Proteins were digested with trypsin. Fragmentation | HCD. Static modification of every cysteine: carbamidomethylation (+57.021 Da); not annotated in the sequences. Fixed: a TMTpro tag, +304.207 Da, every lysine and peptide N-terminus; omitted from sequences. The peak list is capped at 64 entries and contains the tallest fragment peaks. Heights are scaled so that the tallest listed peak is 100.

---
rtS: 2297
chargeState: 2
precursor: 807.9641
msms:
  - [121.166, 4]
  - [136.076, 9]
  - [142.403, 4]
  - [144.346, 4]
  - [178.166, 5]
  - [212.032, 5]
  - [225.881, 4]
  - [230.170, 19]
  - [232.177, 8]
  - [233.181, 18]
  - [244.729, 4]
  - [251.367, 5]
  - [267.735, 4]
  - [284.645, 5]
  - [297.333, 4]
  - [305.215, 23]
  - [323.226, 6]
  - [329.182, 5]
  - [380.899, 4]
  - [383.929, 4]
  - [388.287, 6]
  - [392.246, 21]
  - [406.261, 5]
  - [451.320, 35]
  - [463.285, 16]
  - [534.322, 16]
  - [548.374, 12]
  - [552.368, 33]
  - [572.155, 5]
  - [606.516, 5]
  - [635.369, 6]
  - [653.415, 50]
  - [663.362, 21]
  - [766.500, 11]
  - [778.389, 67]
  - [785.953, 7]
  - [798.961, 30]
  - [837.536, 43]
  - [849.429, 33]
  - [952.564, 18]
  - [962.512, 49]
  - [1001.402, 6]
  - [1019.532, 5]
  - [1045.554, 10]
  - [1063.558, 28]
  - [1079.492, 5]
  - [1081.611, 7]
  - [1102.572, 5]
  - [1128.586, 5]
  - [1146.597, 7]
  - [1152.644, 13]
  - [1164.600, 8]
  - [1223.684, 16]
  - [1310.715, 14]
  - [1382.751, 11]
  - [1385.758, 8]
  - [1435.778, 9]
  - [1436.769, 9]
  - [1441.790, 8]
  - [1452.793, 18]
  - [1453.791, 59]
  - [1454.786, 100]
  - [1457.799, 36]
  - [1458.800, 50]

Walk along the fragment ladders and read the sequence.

The 2+ precursor at m/z 807.9641 corresponds to a neutral mass of 1613.914 Da.

With water plus a proton (19.018) as the starting point, the y ladder from the C-terminus reads:
y1 451.320: +432.302 = K(+304.21)
y2 552.368: +101.048 = T
y3 653.415: +101.047 = T
y4 766.500: +113.085 = L/I
y5 837.536: +71.036 = A
y6 952.564: +115.028 = D
y7 1081.611: +129.047 = E
y8 1152.644: +71.033 = A
y9 1223.684: +71.040 = A
Taking the last y ion from MH+ leaves 391.24 = S with the terminal +304.21

The b-ion series, read from the N-terminus, with a start of 1.007 (one proton):
b1 392.246: +391.239 = S with the terminal +304.21
b2 463.285: +71.039 = A
b3 534.322: +71.037 = A
b4 663.362: +129.040 = E
b5 778.389: +115.027 = D
b6 849.429: +71.040 = A
b7 962.512: +113.083 = L/I
b8 1063.558: +101.046 = T
b9 1164.600: +101.042 = T
What remains between the final b ion and the whole peptide (MH+, less water)? 432.31 = K(+304.21)

The peptide in the match is SAAEDALTTK, at 1613.912 Da by calculation. The mass differences alone cannot distinguish L from I.

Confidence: 0.99
Interpreted peaks: 451.320 is y1, 552.368 is y2, 653.415 is y3, 766.500 is y4, 837.536 is y5, 952.564 is y6, 1081.611 is y7, 1152.644 is y8, 1223.684 is y9, 392.246 is b1, 463.285 is b2, 534.322 is b3, 663.362 is b4, 778.389 is b5, 849.429 is b6, 962.512 is b7, 1063.558 is b8, 1164.600 is b9, 1045.554 is b8-H2O, 1146.597 is b9-H2O, 635.369 is a4, 798.961 is parent-H2O^2, 305.215 is whole tag